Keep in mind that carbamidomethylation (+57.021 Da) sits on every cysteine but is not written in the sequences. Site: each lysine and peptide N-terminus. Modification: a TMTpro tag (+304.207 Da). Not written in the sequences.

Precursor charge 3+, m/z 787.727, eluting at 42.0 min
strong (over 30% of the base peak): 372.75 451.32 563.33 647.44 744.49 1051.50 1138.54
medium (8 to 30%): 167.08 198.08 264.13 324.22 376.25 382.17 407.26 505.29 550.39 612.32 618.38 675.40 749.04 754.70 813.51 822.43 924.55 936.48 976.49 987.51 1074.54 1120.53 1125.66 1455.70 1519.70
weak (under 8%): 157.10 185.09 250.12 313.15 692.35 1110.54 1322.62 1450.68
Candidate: AELGM[Oxidation]NDSPSQS[Phospho]PPVK
Estimated confidence: 99%
Explained intensity: 88%; Backbone bonds with an ion: 14 of 15; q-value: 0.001; Residues whose order the peaks leave open: P9-S10
Assigned peaks: 451.32 y1 +K; 550.39 y2 +V; 647.44 y3 +P; 324.22 y3 2+; 744.49 y4 +P; 372.75 y4 2+; 612.32 y8 2+; 376.25 b1 +A; 505.29 b2 +E; 618.38 b3 +L; 675.40 b4 +G; 822.43 b5 +M[Oxidation]; 936.48 b6 +N; 1051.50 b7 +D; 1138.54 b8 +S; 1322.62 b10 +PS; 1450.68 b11 +Q; 813.51 y5-H3PO4; 407.26 y5-H3PO4 2+; 1125.66 y8-H3PO4; 563.33 y8-H3PO4 2+; 987.51 b7-CH4SO; 1074.54 b8-CH4SO; 1120.53 b8-H2O; 1519.70 b12-H3PO4; 1110.54 a8; 157.10 internal SP-CO; 167.08 internal SP-H2O; 185.09 internal SP; 313.15 internal PSQ

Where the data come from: Sample source (organism): Mus musculus. Sample details: extract: streptavidin-enriched biotinylated proteins. Proteins were cut into peptides with trypsin. Peptide fragmentation: HCD.